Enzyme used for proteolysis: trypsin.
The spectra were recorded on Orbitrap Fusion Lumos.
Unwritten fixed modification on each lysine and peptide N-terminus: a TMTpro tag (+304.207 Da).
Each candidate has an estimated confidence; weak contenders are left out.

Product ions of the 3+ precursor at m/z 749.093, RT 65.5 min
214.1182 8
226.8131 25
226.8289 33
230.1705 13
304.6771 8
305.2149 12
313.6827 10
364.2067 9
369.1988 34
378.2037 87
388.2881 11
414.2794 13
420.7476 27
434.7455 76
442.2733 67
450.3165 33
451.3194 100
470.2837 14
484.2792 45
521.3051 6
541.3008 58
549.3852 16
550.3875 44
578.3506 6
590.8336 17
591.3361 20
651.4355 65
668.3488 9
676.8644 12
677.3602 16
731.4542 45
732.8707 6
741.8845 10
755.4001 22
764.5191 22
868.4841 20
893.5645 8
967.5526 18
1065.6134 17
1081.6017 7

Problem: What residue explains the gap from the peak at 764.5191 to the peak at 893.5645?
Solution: Observed 129.0454, residue mass 129.0426, matched to glutamate (E).

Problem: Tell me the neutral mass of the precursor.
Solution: It comes to 2244.257 Da, via (m/z − 1.00728) × 3.

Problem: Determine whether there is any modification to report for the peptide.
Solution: Negative.

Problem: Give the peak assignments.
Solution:
451.3194	y1 +K
550.3875	y2 +V
651.4355	y3 +T
764.5191	y4 +I
893.5645	y5 +E
1065.6134	y7 +GD
442.2733	b1 +H
313.6827	b3++ +PS
755.4001	b4 +E
378.2037	b4++
868.4841	b5 +I
434.7455	b5++
967.5526	b6 +V
484.2792	b6++
1081.6017	b7 +N
541.3008	b7++
590.8336	b8++ +V
676.8644	b10++ +GD
304.6771	b3-H2O++
369.1988	b4-H2O++
668.3488	b10-NH3++
732.8707	b11-NH3++
414.2794	a1
214.1182	VN internal
305.2149	intact tag
591.3361	b8++ M+1
677.3602	b10++ M+1

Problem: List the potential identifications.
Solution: HPSEIVNVGDEITVK, 99%

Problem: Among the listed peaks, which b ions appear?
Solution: b1, b3, b4, b5, b6, b7, b8 and b10.